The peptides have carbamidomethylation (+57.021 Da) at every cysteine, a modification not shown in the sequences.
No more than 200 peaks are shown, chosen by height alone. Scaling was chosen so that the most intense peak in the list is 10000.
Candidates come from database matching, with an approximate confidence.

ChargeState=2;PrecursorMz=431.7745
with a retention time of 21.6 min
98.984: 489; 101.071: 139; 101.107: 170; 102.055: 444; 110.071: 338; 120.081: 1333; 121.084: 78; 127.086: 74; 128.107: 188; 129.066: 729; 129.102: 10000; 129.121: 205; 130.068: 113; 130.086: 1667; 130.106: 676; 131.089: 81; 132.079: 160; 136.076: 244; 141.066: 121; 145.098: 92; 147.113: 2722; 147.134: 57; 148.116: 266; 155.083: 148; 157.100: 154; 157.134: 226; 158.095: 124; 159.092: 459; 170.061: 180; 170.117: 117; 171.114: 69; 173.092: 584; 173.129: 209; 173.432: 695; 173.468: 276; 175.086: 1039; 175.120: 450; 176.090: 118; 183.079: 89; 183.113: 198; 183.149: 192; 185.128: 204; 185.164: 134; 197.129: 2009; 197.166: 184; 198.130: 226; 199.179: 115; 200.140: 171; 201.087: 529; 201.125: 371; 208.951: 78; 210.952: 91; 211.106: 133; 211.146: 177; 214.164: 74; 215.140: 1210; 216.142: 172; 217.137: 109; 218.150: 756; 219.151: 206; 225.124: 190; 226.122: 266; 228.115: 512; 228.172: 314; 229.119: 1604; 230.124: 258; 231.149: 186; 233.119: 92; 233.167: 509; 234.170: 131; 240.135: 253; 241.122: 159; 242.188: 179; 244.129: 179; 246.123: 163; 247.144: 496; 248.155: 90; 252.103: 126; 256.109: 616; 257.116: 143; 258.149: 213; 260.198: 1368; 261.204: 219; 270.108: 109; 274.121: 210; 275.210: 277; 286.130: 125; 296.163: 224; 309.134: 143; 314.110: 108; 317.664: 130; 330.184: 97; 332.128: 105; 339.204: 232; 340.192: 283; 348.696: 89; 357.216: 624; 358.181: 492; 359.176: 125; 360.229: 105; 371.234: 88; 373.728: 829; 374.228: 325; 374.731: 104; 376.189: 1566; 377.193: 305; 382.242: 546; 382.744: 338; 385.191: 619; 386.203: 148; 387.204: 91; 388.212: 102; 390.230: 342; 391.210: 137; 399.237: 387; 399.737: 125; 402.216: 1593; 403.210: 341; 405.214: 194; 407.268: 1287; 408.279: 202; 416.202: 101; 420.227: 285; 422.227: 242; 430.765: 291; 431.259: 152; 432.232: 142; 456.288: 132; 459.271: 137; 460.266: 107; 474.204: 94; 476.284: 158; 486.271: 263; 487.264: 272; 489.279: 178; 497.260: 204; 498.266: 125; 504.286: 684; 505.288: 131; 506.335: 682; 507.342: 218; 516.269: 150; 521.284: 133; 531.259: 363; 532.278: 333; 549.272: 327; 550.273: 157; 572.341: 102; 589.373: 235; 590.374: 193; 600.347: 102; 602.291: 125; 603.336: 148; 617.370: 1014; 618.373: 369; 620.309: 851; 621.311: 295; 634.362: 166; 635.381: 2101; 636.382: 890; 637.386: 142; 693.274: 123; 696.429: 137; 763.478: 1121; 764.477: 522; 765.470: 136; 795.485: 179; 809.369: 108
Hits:
- VKEVFIK (0.99)
Elemental formula: C42H71N9O10 | Precursor error: +2.4 ppm | Share of listed intensity explained: 49% | Cleavages seen: 6 of 6 | From protein: Efflux transporter, RND family, MFP subunit (HMPREF0397_1343, D5RDQ8) | Taxon: Fusobacterium nucleatum | Neutral mass: 861.534 Da | Stretches of unproven order: none
Assigned peaks:
101.107 → imm(K)
102.055 → imm(E)
120.081 → imm(F)
121.084 → imm(F) 13C
129.102 → y1-H2O+
130.086 → y1-NH3+
131.089 → y1-NH3+ 13C
147.113 → y1+
148.116 → y1+ 13C
211.146 → b2-NH3+
228.172 → b2+
242.188 → y2-H2O+
260.198 → y2+
339.204 → b3-H2O+
340.192 → b3-NH3+
357.216 → b3+
358.181 → internal-EVF-H2O
360.229 → internal-VFI
373.728 → y6-NH3++
374.228 → y6-NH3++ 13C
374.731 → y6-NH3++ 13C2
376.189 → internal-EVF
377.193 → internal-EVF 13C
382.242 → y6++
382.744 → y6++ 13C
407.268 → y3+
456.288 → b4+
504.286 → internal-KEVF
505.288 → internal-KEVF 13C
506.335 → y4+
507.342 → y4+ 13C
617.370 → y5-H2O+
618.373 → y5-H2O+ 13C
635.381 → y5+
636.382 → y5+ 13C
637.386 → y5+ 13C2
763.478 → y6+
764.477 → y6+ 13C

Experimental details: The specimen is from Fusobacterium nucleatum subsp. nucleatum ATCC 23726. Experimental condition: strain: ATCC 23726. The proteins underwent trypsin digestion. The instrument was Orbitrap Fusion, and the fragmentation method was HCD.